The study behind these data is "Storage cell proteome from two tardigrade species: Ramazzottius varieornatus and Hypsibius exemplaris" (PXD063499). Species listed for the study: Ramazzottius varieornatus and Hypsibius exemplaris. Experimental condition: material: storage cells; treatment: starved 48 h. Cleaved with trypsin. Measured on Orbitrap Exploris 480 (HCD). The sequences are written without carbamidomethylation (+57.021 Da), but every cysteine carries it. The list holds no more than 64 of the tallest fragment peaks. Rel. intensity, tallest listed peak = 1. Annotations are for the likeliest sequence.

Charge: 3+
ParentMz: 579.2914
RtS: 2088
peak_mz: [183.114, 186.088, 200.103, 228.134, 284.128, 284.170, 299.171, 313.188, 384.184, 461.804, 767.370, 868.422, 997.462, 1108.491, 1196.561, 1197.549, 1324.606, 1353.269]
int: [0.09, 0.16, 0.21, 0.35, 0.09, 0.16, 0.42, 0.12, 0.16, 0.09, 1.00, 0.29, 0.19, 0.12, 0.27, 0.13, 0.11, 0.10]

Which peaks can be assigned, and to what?
| m/z | ion |
|---|---|
| 767.370 | y6 |
| 299.171 | b3 |
| 228.134 | b2 |
| 868.422 | y7 |
| 1196.561 | y10 |
| 200.103 | internal QA |
| 997.462 | y8 |
| 284.170 | y2 |
| 186.088 | internal NA |
| 384.184 | y6 2+ |
| 1108.491 | y9-NH3 |
| 313.188 | internal AIQ |
| 1324.606 | y11 |

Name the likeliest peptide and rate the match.
INAIQAQETPEEQHK
Match confidence: almost certain, 99%